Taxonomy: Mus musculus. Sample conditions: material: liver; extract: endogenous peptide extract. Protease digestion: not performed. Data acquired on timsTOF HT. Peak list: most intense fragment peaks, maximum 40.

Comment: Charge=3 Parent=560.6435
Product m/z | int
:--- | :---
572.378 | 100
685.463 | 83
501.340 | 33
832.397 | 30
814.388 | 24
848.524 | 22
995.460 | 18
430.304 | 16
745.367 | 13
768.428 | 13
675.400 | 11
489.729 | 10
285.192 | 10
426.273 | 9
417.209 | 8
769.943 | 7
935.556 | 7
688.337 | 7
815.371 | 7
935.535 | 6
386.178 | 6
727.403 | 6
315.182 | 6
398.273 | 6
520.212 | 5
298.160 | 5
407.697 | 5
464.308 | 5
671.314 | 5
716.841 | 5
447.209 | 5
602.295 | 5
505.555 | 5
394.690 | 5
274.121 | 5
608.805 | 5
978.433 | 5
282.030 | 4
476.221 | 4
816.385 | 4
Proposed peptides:
  GSWKTGQSYLAAGLLK: 99%
Mods: none
Calculated monoisotopic mass: 1678.9043 Da
Mass error: +2.6 ppm
Matched intensity: 74%
Protein: Peroxisomal trans-2-enoyl-CoA reductase (Pecr, Q99MZ7)
Organism: Mus musculus
Assigned peaks:
y6	572.378
y7	685.463
y5	501.340
b8	832.397
b8-H2O	814.388
y8	848.524
b9	995.460
y4	430.304
b7	745.367
y14++	768.428
y13++	675.400
y9	935.556
b8-NH3	815.371
WK internal	315.182
b8-H2O++	407.697
SW internal	274.121
b9-NH3	978.433